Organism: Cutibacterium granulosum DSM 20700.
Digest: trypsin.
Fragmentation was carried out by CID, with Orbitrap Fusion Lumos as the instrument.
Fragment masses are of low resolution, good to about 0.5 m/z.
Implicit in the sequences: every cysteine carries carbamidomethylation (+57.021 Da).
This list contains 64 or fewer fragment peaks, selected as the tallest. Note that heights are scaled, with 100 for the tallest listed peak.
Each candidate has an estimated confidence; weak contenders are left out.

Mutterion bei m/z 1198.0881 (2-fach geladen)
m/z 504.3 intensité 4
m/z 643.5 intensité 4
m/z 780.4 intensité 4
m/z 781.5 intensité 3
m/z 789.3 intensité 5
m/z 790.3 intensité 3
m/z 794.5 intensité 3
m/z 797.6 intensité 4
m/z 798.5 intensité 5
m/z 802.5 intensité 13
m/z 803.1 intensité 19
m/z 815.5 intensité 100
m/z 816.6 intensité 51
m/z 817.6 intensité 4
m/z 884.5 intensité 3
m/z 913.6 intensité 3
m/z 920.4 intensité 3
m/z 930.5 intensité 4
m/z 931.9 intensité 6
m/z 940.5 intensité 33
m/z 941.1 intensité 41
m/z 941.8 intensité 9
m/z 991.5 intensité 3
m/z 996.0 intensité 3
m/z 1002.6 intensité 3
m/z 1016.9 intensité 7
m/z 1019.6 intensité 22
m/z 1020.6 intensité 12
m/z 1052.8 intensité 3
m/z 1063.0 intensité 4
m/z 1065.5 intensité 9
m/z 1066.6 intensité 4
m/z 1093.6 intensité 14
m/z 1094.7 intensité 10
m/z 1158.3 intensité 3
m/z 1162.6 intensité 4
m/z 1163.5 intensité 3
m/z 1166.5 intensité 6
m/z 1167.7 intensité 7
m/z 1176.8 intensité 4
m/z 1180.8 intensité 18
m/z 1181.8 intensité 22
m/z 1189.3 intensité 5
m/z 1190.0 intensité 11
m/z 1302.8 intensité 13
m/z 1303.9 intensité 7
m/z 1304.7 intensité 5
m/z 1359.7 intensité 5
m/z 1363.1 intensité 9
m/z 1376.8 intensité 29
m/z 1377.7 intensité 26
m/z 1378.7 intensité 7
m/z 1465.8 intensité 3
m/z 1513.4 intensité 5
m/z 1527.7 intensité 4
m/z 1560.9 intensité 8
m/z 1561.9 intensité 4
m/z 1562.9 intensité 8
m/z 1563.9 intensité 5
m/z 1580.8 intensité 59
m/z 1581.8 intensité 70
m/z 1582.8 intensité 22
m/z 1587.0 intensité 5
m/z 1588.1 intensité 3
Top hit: AVMVDFEARPGEYDATGLNLAR, good, 90%
Modified residues: none
Elemental formula: C104H163N29O34S
Theoretical neutral mass: 2394.1638 Da
Mass error: -0.9 ppm
Cleavages seen: 8 of 21
Neutral mass: 2394.162 Da
Assignments:
- 643.5: y6
- 815.5: y8
- 930.5: y9
- 1093.6: y10
- 1376.8: y13
- 802.5: y15++
- 940.5: y17++
- 1162.6: y21++
- 1019.6: b9
- 1302.8: b12
- 1465.8: b13
- 1580.8: b14
- 797.6: y8-H2O
- 798.5: y8-NH3
- 913.6: y9-NH3
- 1359.7: y13-NH3
- 1002.6: b9-NH3
- 1562.9: b14-H2O
- 991.5: a9
- 1189.3: prec-H2O++
- 1190.0: prec-NH3++
- 816.6: y8 isotope
- 1020.6: b9 isotope
- 1094.7: y10 isotope
- 1303.9: b12 isotope
- 1377.7: y13 isotope
- 1581.8: b14 isotope